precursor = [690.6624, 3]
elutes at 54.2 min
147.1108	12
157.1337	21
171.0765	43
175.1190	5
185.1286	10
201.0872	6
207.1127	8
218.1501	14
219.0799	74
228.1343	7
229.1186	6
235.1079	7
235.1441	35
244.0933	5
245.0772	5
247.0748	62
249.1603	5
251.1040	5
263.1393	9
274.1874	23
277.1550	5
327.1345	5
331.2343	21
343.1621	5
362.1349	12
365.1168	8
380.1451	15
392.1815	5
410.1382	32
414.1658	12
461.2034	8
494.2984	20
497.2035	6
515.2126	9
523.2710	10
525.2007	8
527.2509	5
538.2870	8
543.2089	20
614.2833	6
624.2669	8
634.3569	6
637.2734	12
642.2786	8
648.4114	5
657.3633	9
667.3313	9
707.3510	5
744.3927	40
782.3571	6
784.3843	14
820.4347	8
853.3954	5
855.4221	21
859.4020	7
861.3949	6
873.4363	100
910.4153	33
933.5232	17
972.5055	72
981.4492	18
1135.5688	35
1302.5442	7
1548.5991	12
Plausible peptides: {"VQEALDAGAAYAGADEYIDK": "90%"}
Modified residues: none
Monoisotopic mass: 2068.9589 Da
Mass error: +3.1 ppm
Cleavages seen: 10 of 19
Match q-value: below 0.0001
Protein: Large ribosomal subunit protein uL1 (rplA, A0A0B7GTZ5)
Protein positions: 80-99
Precursor neutral mass: 2068.965 Da
Stretches of unproven order: V1-Q2, E3-G8, A10-Y11, Y17-D19
Identified fragments: 910.4153 (y8), 855.4221 (b9), 981.4492 (y9), 784.3843 (b8), 147.1108 (y1), 667.3313 (y5), 538.2870 (y4), 228.1343 (b2), 782.3571 (y6), 853.3954 (y7)

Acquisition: Sample details: organism: Treponema phagedenis; material: cell pellet. Proteolysis: trypsin. The peptides were measured on Q Exactive.